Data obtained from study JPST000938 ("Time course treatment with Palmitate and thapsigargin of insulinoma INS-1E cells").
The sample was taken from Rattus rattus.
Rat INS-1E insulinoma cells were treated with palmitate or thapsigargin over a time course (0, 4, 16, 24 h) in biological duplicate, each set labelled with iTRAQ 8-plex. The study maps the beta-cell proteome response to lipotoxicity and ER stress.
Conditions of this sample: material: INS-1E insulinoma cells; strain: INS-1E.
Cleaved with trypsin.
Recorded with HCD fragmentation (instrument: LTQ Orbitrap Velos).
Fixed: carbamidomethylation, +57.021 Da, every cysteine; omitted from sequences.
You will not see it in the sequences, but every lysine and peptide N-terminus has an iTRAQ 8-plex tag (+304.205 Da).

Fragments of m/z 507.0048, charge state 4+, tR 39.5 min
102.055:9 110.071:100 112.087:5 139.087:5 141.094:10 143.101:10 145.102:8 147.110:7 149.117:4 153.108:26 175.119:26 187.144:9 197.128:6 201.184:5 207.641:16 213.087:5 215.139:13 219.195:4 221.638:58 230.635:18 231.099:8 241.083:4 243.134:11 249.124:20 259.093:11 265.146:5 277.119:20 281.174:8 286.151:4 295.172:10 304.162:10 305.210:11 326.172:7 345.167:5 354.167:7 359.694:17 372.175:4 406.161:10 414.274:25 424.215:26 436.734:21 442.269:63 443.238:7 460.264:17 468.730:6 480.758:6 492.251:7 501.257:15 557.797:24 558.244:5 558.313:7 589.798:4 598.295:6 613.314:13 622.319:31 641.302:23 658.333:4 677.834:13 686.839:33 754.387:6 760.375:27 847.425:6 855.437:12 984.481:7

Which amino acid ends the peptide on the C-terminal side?
Arginine [R].

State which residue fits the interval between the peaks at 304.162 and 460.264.
Peak-to-peak difference 156.102; matches arginine (R), residue mass 156.101.

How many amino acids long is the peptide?
Residues: 13.

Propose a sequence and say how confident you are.
HFEELETIM[+15.9949]DRER
Est. probability: 99%
Alternative assignments: none close

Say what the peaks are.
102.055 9 E immonium
110.071 100 H immonium
112.087 5 R-NH3 immonium
139.087 5 none
141.094 10 none
143.101 10 none
145.102 8 none
147.110 7 none
149.117 4 none
153.108 26 none
175.119 26 y1
187.144 9 int(TI-CO)
197.128 6 int(TI-H2O)
201.184 5 none
207.641 16 none
213.087 5 int(ET-H2O)
215.139 13 int(TI)
219.195 4 none
221.638 58 b1++
230.635 18 y3++
231.099 8 int(ET)
241.083 4 int(EE-H2O)
243.134 11 int(EL)
249.124 20 int(FE-CO)
259.093 11 int(EE)
265.146 5 none
277.119 20 int(FE)
281.174 8 none
286.151 4 y2-H2O
295.172 10 b2++
304.162 10 y2
305.210 11 tag ion
326.172 7 none
345.167 5 none
354.167 7 int(EEL-H2O)
359.694 17 b3++
372.175 4 int(EEL)
406.161 10 int(FEE)
414.274 25 a1
424.215 26 b4++
436.734 21 y7-CH4SO++
442.269 63 b1
443.238 7 y3-NH3
460.264 17 y3
468.730 6 y7++
480.758 6 b5++
492.251 7 none
501.257 15 none
557.797 24 y9-CH4SO++
558.244 5 none
558.313 7 none
589.798 4 y9++
598.295 6 none
613.314 13 none
622.319 31 none
641.302 23 none
658.333 4 y5-CH4SO
677.834 13 none
686.839 33 none
754.387 6 none
760.375 27 none
847.425 6 b4
855.437 12 none
984.481 7 none

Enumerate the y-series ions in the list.
y1, y2, y3, y7 and y9.

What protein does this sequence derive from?
SWI/SNF related, matrix associated, actin dependent regulator of chromatin, subfamily c, member 2 (Smarcc2, D4A510, Rattus norvegicus), residues 936 to 948.